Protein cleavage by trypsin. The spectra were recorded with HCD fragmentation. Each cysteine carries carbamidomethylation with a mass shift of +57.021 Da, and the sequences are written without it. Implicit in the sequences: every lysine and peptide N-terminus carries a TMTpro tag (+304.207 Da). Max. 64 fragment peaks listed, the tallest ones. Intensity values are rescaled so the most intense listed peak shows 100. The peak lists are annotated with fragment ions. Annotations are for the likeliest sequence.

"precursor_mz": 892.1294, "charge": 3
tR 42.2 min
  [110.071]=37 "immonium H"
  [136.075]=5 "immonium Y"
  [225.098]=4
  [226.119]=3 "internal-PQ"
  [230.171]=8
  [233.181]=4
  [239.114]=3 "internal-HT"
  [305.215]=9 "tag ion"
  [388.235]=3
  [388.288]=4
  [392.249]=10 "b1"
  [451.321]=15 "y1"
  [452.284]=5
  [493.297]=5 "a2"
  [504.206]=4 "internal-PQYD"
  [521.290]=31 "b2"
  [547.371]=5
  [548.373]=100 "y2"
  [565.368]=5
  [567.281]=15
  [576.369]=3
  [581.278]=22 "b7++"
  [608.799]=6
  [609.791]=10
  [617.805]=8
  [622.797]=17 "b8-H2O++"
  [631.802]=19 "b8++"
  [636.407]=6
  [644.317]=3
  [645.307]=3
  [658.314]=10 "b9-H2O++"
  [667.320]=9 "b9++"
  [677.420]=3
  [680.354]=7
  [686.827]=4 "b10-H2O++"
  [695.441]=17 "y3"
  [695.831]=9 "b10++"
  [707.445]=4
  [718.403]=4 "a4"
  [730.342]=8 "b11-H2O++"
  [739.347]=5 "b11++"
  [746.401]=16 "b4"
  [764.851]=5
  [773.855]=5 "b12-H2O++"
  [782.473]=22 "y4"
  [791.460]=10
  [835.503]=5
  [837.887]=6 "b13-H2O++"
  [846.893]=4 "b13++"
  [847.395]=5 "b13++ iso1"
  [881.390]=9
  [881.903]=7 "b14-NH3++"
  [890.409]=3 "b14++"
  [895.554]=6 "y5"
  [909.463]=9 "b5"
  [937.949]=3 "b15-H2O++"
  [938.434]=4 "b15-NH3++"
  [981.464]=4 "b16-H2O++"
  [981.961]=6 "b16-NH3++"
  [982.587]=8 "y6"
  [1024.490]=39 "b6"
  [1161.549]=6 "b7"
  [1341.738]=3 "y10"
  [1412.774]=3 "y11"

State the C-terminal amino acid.
Lysine (K).

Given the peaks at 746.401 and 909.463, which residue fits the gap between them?
The gap comes to 163.062. The residue that fits is tyrosine (Y), residue mass 163.063.

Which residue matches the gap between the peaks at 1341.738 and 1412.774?
The residue mass of alanine (A) is 71.037, which matches the gap of 71.036.

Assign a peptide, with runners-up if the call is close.
SEPQYDHTAGSSQSLSFPK (confidence 99%)

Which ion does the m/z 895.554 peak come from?
Ion: y5. m/z: 895.554. Corresponds to the last 5 residues (LSFPK), charge 1+.

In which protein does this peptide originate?
BLOC-2 complex member HPS5 (HPS5, Q9UPZ3), residues 276 to 294.